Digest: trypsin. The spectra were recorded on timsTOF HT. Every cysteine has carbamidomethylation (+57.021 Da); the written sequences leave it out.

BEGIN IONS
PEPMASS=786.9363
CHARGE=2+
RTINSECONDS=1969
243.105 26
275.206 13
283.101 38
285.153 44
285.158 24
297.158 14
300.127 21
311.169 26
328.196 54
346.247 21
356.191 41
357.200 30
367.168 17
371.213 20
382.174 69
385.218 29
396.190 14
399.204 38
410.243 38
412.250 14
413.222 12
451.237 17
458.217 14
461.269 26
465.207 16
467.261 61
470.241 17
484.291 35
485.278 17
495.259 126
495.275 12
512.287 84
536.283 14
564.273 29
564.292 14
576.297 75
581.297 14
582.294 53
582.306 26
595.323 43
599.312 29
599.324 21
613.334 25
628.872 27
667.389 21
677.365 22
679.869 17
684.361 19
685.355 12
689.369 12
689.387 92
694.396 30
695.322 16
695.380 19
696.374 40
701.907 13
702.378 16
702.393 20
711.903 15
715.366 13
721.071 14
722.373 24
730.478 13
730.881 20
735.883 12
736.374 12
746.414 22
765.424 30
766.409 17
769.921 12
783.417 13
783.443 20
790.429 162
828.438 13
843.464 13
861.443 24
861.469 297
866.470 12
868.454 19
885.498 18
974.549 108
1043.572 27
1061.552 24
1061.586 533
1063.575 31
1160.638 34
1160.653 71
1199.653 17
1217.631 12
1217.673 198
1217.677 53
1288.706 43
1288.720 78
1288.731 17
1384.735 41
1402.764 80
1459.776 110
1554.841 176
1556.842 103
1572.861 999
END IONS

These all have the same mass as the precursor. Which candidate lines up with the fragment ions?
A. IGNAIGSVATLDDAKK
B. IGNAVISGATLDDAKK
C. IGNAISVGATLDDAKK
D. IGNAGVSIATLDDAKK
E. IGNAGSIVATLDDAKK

Candidate D. Matched fragment ions of the b and y series: 15 for A, 14 for B, 14 for C, 20 for D and 17 for E.

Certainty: confident
Peak labels: parent at 1572.86, y10 at 1061.59, y8 at 861.47, y12 at 1217.67, y7 at 790.43, b6-NH3 at 495.26, y15 at 1459.78, y9 at 974.55, y6 at 689.39, b6 at 512.29, y14 at 1402.76, y5 at 576.30, y11 at 1160.65, a4 at 328.20, b7-NH3 at 582.29, y13 at 1288.71, b4 at 356.19, y14-H2O at 1384.74, a6 at 484.29, b8-H2O at 694.40, b9-H2O at 765.42, a5 at 385.22, b7 at 599.31, y10-H2O at 1043.57, y4 at 461.27, b3 at 285.16, y3 at 346.25, b9 at 783.44, b8-NH3 at 695.38, b9-NH3 at 766.41, y12-H2O at 1199.65, b5-NH3 at 396.19, b7-H2O at 581.30, y2 at 275.21, y8-H2O at 843.46, b5 at 413.22, b10-H2O at 866.47